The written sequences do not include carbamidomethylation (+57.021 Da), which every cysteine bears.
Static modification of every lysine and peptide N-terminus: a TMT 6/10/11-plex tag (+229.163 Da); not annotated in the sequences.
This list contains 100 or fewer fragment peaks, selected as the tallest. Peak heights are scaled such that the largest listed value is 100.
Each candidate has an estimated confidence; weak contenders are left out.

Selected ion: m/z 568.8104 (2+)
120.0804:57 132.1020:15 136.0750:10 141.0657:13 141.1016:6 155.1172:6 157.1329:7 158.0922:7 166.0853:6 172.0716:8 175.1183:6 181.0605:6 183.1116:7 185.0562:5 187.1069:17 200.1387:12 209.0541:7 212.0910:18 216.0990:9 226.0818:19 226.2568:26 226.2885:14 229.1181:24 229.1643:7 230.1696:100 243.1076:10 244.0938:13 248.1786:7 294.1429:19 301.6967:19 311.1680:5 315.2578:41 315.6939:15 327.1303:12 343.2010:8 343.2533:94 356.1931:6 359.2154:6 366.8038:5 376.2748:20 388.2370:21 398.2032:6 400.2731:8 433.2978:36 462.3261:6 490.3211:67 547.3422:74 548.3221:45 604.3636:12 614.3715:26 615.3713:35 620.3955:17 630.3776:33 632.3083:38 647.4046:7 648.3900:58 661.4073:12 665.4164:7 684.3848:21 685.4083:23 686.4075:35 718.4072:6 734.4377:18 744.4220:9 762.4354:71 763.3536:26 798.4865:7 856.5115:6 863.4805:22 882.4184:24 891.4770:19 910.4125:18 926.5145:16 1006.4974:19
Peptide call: IFGTNENL 0.99
Mods: only the fixed ones
Calculated mass: 1135.6076 Da
Intensity explained: 47%
Backbone bonds with an ion: 7 of 7
Source protein: Small integral membrane protein 27 (SMIM27, A0A1B0GUW7)
Protein positions: 48-55
Species: Homo sapiens
Stretches of unproven order: none
Peak identities:
m/z 120.0804: imm(F)
m/z 132.1020: y1
m/z 229.1181: y2-NH3
m/z 230.1696: tag ion
m/z 315.2578: a1
m/z 343.2533: b1
m/z 462.3261: a2
m/z 490.3211: b2
m/z 547.3422: b3
m/z 620.3955: a4
m/z 630.3776: b4-H2O
m/z 648.3900: b4
m/z 734.4377: a5
m/z 744.4220: b5-H2O
m/z 762.4354: b5
m/z 863.4805: a6
m/z 891.4770: b6

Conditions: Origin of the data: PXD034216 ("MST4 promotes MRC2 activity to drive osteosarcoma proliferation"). Sample origin: Homo sapiens. The sample: strain: SaOS-2; material: osteosarcoma cells; tmt mix: MST4 overexpression and empty vector control, three replicates each. Proteins were proteolysed with trypsin. Measured on Orbitrap Fusion (HCD).